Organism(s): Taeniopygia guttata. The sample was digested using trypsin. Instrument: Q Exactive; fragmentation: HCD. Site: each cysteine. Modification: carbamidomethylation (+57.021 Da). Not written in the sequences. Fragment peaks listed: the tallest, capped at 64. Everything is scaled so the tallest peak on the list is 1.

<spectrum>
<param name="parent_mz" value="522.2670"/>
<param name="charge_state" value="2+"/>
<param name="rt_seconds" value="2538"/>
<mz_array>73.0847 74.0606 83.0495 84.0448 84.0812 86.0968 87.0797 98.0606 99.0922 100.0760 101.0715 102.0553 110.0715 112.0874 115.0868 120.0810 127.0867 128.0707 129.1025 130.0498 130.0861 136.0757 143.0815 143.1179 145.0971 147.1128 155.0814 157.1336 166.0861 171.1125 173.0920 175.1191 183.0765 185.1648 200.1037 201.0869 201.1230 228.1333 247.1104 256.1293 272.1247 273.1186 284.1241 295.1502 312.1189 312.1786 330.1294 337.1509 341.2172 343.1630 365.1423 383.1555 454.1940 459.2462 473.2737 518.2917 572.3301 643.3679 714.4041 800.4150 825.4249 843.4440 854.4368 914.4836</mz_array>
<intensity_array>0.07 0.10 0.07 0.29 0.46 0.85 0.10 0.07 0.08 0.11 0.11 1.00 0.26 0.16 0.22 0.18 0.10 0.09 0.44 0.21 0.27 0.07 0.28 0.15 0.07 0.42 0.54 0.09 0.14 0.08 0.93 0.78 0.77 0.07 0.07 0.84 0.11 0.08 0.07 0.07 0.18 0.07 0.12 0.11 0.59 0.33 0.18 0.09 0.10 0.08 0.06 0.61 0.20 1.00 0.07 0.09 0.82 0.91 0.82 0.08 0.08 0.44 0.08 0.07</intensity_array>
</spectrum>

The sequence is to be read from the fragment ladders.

At charge 2+, a precursor m/z of 522.2670 gives a neutral mass of 1042.519 Da.

y ions in order from the C-terminus, measured from water plus a proton (19.018):
y1 175.1191: +156.1013 = R
y2 312.1786: +137.0595 = H
y3 459.2462: +147.0676 = F
y4 572.3301: +113.0839 = L/I
y5 643.3679: +71.0378 = A
y6 714.4041: +71.0362 = A
y7 843.4440: +129.0399 = E
y8 914.4836: +71.0396 = A
From the last y ion to the whole peptide (MH+): 129.04 = E

b series read N-terminus first; origin at a proton (1.007):
b2 201.0869: +200.0796 = tentatively A + E, order unknown
b3 330.1294: +129.0425 = E

Answer: the peptide is EAEAAIFHR, with calculated mass 1042.520 Da. The steps do not tell L from I, so the letters chosen there are not shown by the ladders.

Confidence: very high
Matched peaks: y1 (175.12) | y2 (312.18) | y3 (459.25) | y4 (572.33) | y5 (643.37) | y6 (714.40) | y7 (843.44) | y8 (914.48) | b2 (201.09) | b3 (330.13) | y2-NH3 (295.15) | b2-H2O (183.08) | b3-H2O (312.12) | b4-H2O (383.16) | b5-H2O (454.19) | a1 (102.06) | a2 (173.09) | int. AA-CO (115.09) | int. AA (143.08) | int. AEA (272.12) | int. AEAA (343.16) | Imm-E-H2O (84.04) | Imm-L/I (86.10) | Imm-H (110.07) | Imm-R-NH3 (112.09) | Imm-F (120.08)